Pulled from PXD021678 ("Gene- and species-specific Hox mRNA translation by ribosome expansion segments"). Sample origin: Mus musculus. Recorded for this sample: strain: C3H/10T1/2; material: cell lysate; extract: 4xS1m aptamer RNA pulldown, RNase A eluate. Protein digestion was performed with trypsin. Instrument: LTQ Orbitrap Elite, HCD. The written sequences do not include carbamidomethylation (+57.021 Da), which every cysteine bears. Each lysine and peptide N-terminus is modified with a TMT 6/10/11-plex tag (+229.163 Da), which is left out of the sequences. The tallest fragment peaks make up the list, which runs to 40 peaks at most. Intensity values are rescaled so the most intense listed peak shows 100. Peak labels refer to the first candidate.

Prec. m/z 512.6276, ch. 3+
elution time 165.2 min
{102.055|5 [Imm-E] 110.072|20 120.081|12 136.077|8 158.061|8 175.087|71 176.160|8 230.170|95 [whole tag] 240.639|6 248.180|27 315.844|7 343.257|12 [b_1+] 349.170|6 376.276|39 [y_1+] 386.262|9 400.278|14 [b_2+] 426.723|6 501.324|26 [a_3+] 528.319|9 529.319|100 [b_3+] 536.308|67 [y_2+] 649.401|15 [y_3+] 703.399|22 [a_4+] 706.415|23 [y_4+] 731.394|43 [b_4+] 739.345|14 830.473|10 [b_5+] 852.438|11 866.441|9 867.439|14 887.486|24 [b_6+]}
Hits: {"LGEW(ox)VGLCK": "90%"}
Elemental formula: C64[13C]8H116N14[15N]2O18S | Calculated mass: 1534.8583 Da | Precursor mass error: +1.7 ppm | Explained intensity: 67% | Cleavages seen: 8 of 8 | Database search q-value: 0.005 | Protein match: Small ribosomal subunit protein eS12 (Rps12, P63323) | Organism: Mus musculus | Observed mass: 1534.861 Da | Order not fixed by the main ion series: none